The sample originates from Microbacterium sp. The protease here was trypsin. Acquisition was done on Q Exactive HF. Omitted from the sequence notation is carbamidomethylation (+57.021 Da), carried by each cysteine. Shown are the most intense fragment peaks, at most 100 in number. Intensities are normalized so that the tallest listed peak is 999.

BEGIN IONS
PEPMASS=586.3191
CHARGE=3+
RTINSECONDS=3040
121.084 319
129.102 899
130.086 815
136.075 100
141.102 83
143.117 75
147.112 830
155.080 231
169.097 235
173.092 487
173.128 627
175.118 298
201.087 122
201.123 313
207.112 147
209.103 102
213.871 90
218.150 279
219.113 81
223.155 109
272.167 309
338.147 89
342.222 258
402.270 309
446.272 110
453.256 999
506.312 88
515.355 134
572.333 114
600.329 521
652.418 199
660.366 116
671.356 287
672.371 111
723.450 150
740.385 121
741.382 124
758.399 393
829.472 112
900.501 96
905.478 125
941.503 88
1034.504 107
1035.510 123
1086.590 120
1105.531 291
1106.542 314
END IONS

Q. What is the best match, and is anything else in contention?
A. RAPQFASFEAHIALAK
Reliability: 0.99

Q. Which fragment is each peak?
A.
- b4+, 453.256
- y1-H2O+, 129.102
- y1+, 147.112
- y1-NH3+, 130.086
- b5+, 600.329
- EA-CO internal, 173.092
- b7+, 758.399
- b10+ isotope, 1106.542
- y2-NH3+, 201.123
- y4+, 402.270
- b10+, 1105.531
- b6+, 671.356
- y2+, 218.150
- AP internal, 169.097
- y6+, 652.418
- y7+, 723.450
- y5+, 515.355
- b9+ isotope, 1035.510
- EA internal, 201.087
- b7-H2O+, 740.385
- y10+, 1086.590
- a5+, 572.333
- b9+, 1034.504
- AH internal, 209.103
- EAH internal, 338.147
- AP-CO internal, 141.102
- FA internal, 219.113

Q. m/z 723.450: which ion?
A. The ion observed at m/z 723.450 is y7+. It represents the last 7 residues (AHIALAK), charge 1+.

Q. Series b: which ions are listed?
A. b4, b5, b6, b7, b9 and b10.

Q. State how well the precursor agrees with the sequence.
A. Calculated m/z 586.3213 implies an error of -3.7 ppm.

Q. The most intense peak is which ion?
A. Peak at m/z 453.256, assigned b4+: the first 4 residues (RAPQ), charge 1+.